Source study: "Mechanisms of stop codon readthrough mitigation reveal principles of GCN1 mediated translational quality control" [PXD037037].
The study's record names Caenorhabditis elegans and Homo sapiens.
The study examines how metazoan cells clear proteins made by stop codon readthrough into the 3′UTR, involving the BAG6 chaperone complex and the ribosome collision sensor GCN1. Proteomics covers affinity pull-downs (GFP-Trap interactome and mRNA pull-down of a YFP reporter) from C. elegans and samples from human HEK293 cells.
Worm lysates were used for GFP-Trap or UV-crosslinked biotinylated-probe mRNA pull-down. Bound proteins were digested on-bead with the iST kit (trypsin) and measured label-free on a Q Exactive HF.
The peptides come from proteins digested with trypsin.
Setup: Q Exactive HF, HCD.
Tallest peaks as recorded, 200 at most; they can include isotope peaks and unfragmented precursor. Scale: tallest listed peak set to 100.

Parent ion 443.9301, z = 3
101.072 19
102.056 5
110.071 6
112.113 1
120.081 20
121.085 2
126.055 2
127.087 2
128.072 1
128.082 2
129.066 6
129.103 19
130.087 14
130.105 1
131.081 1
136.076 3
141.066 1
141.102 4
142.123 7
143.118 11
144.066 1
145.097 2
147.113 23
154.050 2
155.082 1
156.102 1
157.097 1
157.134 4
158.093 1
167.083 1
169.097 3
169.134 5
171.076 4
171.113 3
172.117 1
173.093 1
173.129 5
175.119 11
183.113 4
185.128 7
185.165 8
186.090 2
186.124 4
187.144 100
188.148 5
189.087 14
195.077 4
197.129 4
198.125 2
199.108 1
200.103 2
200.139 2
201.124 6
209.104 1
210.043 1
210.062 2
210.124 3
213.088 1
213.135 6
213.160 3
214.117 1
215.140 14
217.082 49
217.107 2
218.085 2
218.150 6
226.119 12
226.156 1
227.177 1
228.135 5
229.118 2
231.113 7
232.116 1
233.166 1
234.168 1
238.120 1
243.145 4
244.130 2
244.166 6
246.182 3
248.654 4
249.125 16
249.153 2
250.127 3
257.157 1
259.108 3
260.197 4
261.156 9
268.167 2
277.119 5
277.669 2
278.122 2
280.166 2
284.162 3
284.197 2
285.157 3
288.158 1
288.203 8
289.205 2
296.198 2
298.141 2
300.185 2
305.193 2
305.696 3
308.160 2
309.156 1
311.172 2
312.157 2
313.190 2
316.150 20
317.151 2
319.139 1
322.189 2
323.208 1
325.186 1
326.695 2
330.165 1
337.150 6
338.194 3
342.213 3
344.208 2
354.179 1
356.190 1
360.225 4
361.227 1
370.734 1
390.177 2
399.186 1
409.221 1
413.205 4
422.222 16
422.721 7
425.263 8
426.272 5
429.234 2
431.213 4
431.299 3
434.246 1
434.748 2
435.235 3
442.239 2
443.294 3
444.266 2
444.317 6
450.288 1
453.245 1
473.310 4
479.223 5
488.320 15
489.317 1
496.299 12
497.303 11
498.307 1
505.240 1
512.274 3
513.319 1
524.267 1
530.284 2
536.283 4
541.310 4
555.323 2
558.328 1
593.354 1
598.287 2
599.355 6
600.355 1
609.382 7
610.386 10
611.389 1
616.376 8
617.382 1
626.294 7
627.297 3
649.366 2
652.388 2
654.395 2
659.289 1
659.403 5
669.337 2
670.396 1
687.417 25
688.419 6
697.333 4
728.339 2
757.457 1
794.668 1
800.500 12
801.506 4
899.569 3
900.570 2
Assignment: TISEVIAQGK(cam)VK (confidence 90%)
Modified residues: carbamidomethylation on K10 | Monoisotopic mass: 1328.7664 Da | Precursor error: +1.6 ppm | Share of listed intensity explained: 39% | Bond coverage: 9 of 11 | Measured neutral mass: 1328.768 Da
Annotation: 101.072: Imm-Q, 102.056: Imm-E, 129.103: y1-H2O, 130.087: y1-NH3, 130.105: y1-H2O 13C, 147.113: y1, 187.144: a2, 188.148: a2 13C, 197.129: b2-H2O, 215.140: b2, 246.182: y2, 284.162: b3-H2O, 284.197: int. VIA, 298.141: int. SEV-H2O, 312.157: int. ISE-H2O, 313.190: int. IAQ, 316.150: int. SEV, 317.151: int. SEV 13C, 330.165: int. ISE, 342.213: int. GK(cam)V, 344.208: y6^2, 413.205: b4-H2O, 429.234: int. ISEV, 431.213: b4, 431.299: y3, 442.239: int. AQGK(cam), 450.288: y8^2, 488.320: y4, 512.274: b5-H2O, 530.284: b5, 558.328: y10^2, 599.355: y5-NH3, 600.355: y5-NH3 13C, 616.376: y5, 617.382: y5 13C, 670.396: y6-NH3, 687.417: y6, 688.419: y6 13C, 800.500: y7, 801.506: y7 13C, 899.569: y8, 900.570: y8 13C